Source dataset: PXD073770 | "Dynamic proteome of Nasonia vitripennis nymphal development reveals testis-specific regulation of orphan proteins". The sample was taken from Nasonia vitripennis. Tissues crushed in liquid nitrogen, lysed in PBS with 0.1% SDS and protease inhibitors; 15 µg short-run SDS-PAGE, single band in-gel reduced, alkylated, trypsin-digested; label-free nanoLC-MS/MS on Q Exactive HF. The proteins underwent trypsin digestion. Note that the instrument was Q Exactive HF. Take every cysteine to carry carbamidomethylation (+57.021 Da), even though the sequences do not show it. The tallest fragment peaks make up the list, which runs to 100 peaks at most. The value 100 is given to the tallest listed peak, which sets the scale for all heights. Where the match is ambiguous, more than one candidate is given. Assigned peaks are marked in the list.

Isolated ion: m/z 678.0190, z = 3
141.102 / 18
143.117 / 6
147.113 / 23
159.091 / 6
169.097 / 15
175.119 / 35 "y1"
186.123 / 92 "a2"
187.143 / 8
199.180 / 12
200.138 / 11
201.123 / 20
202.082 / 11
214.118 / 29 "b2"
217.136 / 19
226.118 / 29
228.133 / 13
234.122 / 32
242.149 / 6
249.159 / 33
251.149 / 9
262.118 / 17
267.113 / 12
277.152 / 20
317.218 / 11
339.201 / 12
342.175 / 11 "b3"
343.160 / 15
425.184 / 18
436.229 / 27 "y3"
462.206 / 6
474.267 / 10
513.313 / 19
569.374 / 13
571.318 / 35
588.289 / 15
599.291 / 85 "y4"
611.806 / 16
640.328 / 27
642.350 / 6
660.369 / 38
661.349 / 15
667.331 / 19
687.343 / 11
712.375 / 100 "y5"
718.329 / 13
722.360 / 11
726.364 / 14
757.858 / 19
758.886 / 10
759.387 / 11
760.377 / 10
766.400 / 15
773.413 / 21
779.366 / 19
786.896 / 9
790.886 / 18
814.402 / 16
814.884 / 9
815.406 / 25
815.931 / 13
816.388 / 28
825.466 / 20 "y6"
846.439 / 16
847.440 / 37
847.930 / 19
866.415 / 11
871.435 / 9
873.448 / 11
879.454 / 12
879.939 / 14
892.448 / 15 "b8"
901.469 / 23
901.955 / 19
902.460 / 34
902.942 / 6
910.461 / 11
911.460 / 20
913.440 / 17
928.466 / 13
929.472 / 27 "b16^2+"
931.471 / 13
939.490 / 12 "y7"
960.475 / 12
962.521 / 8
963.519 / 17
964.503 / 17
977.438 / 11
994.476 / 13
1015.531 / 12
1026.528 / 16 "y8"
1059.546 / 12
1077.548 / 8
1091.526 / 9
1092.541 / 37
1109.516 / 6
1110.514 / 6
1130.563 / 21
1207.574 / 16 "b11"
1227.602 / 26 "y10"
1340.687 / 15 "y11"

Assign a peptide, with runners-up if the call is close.
NVQNVHLSNSNILYFNR (99%)
Likely co-fragmented peptide: NFYIEDPEVAR, charge 2, m/z 676.83; its peaks: 262.118 (b2), 474.267 (y4), 571.318 (y5), 928.466 (y8), 1091.526 (y9)